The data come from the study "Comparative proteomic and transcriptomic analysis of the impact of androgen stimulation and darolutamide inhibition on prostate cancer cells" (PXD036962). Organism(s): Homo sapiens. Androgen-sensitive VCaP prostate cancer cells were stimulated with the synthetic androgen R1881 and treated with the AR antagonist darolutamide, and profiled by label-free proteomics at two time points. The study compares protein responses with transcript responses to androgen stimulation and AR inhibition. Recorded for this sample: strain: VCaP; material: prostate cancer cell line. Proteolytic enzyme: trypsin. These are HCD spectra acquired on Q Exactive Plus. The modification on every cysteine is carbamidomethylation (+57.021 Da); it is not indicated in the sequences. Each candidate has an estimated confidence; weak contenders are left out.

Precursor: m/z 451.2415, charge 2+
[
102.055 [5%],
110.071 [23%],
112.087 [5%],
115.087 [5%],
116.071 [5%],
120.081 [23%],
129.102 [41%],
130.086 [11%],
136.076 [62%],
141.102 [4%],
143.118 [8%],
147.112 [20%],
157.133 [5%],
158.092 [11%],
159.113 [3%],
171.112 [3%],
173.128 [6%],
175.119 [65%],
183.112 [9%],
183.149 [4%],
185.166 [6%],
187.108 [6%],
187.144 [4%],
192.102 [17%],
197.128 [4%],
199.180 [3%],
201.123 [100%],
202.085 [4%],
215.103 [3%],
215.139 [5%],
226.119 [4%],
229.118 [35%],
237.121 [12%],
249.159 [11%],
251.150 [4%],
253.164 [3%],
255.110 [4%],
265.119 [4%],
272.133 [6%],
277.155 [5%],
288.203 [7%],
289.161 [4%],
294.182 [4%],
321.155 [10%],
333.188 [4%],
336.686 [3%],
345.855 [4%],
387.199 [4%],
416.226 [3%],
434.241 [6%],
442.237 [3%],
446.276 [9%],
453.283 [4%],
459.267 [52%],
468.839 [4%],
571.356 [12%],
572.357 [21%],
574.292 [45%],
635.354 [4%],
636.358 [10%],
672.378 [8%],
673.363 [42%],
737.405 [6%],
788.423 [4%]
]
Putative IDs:
1) DLVDGINR (prob. 98%)
PTMs: none
Chemical formula: C37H64N12O14
Theoretical neutral mass: 900.4665 Da
Matched intensity: 47%
Bond coverage: 5 of 7
Species: Homo sapiens
Measured neutral mass: 900.468 Da
Stretches of unproven order: D1-L2, G5-I6
Matched peaks: a2 201.123, y1 175.119, y4 459.267, y5 574.292, y6 673.363, b2 229.118, y1-NH3 158.092, int. GI-CO 143.118, int. VD-CO 187.108, y2-NH3 272.133, R-NH3 immonium 112.087, y2 289.161, parent-H2O^2 442.237, int. GI 171.112, int. VD 215.103